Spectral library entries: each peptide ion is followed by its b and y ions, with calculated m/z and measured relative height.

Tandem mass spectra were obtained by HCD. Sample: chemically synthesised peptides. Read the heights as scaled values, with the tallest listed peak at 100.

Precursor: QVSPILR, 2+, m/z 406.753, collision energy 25
175.119 | 11 [y1]
228.134 | 9 [b2]
249.674 | 57 [y4^2+]
288.203 | 17 [y2]
293.190 | 31 [y5^2+]
315.166 | 2 [b3]
401.287 | 14 [y3]
498.340 | 60 [y4]
585.372 | 100 [y5]
684.440 | 7 [y6]

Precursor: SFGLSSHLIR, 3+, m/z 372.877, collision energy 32
175.119 | 34 [y1]
235.108 | 12 [b2]
269.677 | 53 [y4^2+]
288.203 | 25 [y2]
292.129 | 3 [b3]
313.193 | 28 [y5^2+]
356.709 | 47 [y6^2+]
401.287 | 52 [y3]
413.251 | 11 [y7^2+]
441.761 | 26 [y8^2+]
515.296 | 1 [y9^2+]
538.346 | 35 [y4]
625.378 | 38 [y5]
712.410 | 100 [y6]
825.494 | 3 [y7]
882.516 | 4 [y8]

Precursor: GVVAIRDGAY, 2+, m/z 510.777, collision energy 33
157.097 | 20 [b2]
182.081 | 17 [y1]
253.118 | 1 [y2]
256.166 | 17 [b3]
327.203 | 5 [b4]
432.732 | 2 [y8^2+]
581.268 | 16 [y5]
596.388 | 2 [b6]
694.352 | 46 [y6]
765.389 | 100 [y7]
768.436 | 3 [b8]
839.473 | 12 [b9]
864.457 | 59 [y8]

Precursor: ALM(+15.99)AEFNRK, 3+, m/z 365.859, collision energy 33
147.113 | 8 [y1]
185.128 | 23 [b2]
209.132 | 1 [y3^2+]
282.666 | 14 [y4^2+]
303.214 | 9 [y2]
332.164 | 9 [b3]
347.188 | 10 [y5^2+]
382.706 | 24 [y6^2+]
403.201 | 1 [b4]
417.257 | 33 [y3]
456.224 | 19 [y7^2+]
512.766 | 3 [y8^2+]
564.325 | 100 [y4]
693.368 | 76 [y5]
764.405 | 74 [y6]
911.440 | 3 [y7]